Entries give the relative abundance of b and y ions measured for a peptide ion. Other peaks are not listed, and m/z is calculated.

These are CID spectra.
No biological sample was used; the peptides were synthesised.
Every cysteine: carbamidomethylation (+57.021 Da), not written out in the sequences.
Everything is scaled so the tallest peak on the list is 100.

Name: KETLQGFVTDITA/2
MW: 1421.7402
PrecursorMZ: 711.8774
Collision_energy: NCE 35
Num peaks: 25
258.145 1 b2
304.187 2 y3
359.193 2 b3
419.214 3 y4
452.250 1 b8++
472.277 13 b4
520.261 15 y5
560.288 17 b10++
600.335 19 b5
616.830 43 b11++
619.330 28 y6
657.357 5 b6
667.354 100 b12++
766.398 2 y7
804.425 45 b7
823.420 12 y8
903.493 32 b8
951.478 10 y9
1004.541 12 b9
1064.562 2 y10
1119.568 15 b10
1165.610 3 y11
1232.652 56 b11
1294.652 1 y12
1333.700 1 b12

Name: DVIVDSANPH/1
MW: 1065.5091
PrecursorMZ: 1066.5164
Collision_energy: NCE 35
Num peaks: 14
328.187 27 b3
367.172 17 y3
427.255 28 b4
438.210 16 y4
525.242 100 y5
542.282 20 b5
629.314 23 b6
640.269 54 y6
700.351 55 b7
739.337 47 y7
814.394 90 b8
852.421 36 y8
911.447 32 b9
951.489 71 y9

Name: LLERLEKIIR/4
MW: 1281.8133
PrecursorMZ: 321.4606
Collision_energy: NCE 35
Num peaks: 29
175.119 1 y1
177.132 1 y4+++
201.147 3 y3++
227.175 5 b2
256.663 1 b4++
257.841 1 y6+++
265.195 1 y4++
288.203 3 y2
294.852 1 b7+++
309.875 2 y7+++
313.205 1 b5++
332.546 1 b8+++
352.889 81 y8+++
356.218 1 b3
370.241 1 b9+++
377.727 1 b6++
386.258 1 y6++
390.584 100 y9+++
401.287 2 y3
441.774 1 b7++
464.309 1 y7++
498.316 1 b8++
512.319 1 b4
528.830 1 y8++
529.382 1 y4
554.858 1 b9++
625.403 1 b5
658.425 1 y5
754.446 1 b6

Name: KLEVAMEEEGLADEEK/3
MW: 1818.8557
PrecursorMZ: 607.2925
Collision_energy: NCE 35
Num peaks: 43
186.118 1 b3++
203.103 2 y3++
242.186 4 b2
271.171 1 b5++
276.155 14 y2
296.135 1 y5++
336.691 1 b6++
352.677 10 y6++
371.229 8 b3
381.187 15 y7++
401.212 5 b7++
405.198 10 y3
445.709 16 y8++
465.734 17 b8++
470.297 26 b4
510.230 19 y9++
520.225 55 y4
530.255 73 b9++
541.334 26 b5
558.766 21 b10++
574.751 44 y10++
591.262 100 y5
615.308 17 b11++
640.272 8 y11++
650.826 66 b12++
672.375 31 b6
675.790 10 y12++
704.346 19 y6
708.340 21 b13++
761.368 64 y7
772.861 38 b14++
789.846 15 y14++
801.417 15 b7
837.382 41 b15++
846.388 7 y15++
890.410 15 y8
930.460 10 b8
1019.453 6 y9
1059.503 6 b9
1116.524 12 b10
1148.495 1 y10
1300.645 1 b12
1544.715 1 b14

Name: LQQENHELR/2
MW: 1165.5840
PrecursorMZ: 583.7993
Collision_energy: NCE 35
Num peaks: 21
175.119 8 y1
242.150 24 b2
288.203 19 y2
334.677 2 y5++
370.208 10 b3
375.680 1 b6++
399.199 4 y6++
417.246 19 y3
440.201 4 b7++
463.228 34 y7++
499.251 12 b4
527.257 26 y8++
554.305 41 y4
613.294 2 b5
668.347 37 y5
750.353 15 b6
797.390 35 y6
879.396 20 b7
925.449 100 y7
992.480 16 b8
1053.507 1 y8

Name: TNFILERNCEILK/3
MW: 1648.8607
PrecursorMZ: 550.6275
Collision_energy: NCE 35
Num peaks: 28
187.144 1 y3++
216.098 10 b2
260.197 1 y2
363.166 6 b3
373.281 1 y3
466.753 2 y7++
476.250 2 b4
494.764 1 b8++
502.324 1 y4
531.274 8 y8++
574.779 1 b9++
587.816 49 y9++
589.334 11 b5
644.358 31 y10++
662.354 1 y5
695.843 1 b11++
717.892 100 y11++
718.377 100 b6
752.385 1 b12++
774.914 7 y12++
776.397 3 y6
874.478 1 b7
932.498 1 y7
988.521 1 b8
1061.541 1 y8
1148.552 1 b9
1277.594 1 b10
1390.678 1 b11

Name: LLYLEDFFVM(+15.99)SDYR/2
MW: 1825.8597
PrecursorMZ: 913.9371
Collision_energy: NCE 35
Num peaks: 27
338.182 18 y2
390.239 23 b3
453.209 8 y3
467.210 7 y7++
503.323 7 b4
540.241 37 y4
598.258 7 y9++
632.365 20 b5
687.277 80 y5
719.321 8 y11++
747.392 31 b6
786.345 64 y6
800.853 100 y12++
857.395 39 y13++
894.461 21 b7
933.413 69 y7
1041.529 47 b8
1080.482 39 y8
1140.598 30 b9
1195.509 55 y9
1287.633 42 b10
1324.551 40 y10
1374.665 6 b11
1437.635 26 y11
1489.692 14 b12
1600.699 9 y12
1652.755 8 b13

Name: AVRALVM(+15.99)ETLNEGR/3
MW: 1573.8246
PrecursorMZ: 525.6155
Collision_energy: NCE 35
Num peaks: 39
171.113 1 b2
175.119 1 y1
181.095 1 y3++
232.140 11 y2
238.117 1 y4++
256.171 1 b5++
294.659 5 y5++
305.705 1 b6++
327.214 3 b3
345.182 6 y6++
361.183 11 y3
379.223 30 b7++
398.251 1 b4
409.704 4 y7++
443.744 24 b8++
475.226 100 y4
483.221 30 y8++
494.268 85 b9++
511.335 14 b5
532.756 3 y9++
550.810 23 b10++
588.310 55 y5
589.298 20 y10++
607.832 11 b11++
610.404 34 b6
624.816 2 y11++
672.353 21 b12++
689.358 17 y6
700.864 3 b13++
702.867 11 y12++
752.401 1 y13++
757.439 6 b7
818.400 21 y7
886.482 6 b8
965.436 2 y8
987.529 6 b9
1064.504 1 y9
1100.613 1 b10
1214.656 1 b11

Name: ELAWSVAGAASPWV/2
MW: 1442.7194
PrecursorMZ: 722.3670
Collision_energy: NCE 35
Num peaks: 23
243.134 4 b2
304.166 6 y2
314.171 5 b3
401.218 47 y3
488.250 99 y4
500.250 12 b4
559.287 34 y5
587.282 68 b5
630.325 15 y6
686.351 64 b6
687.346 62 y7
757.388 13 b7
758.383 49 y8
814.409 9 b8
857.452 20 y9
885.446 36 b9
944.484 19 y10
956.484 100 b10
1043.516 44 b11
1130.563 8 y11
1140.568 1 b12
1201.600 3 y12
1326.648 4 b13

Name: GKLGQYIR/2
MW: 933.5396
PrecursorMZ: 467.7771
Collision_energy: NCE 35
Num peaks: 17
175.119 5 y1
186.124 29 b2
288.203 3 y2
290.166 1 y4++
299.208 16 b3
318.677 1 y5++
324.179 1 b6++
356.229 3 b4
375.219 1 y6++
439.266 6 y7++
451.266 10 y3
484.288 1 b5
579.325 8 y4
636.346 78 y5
647.351 2 b6
749.430 100 y6
760.435 8 b7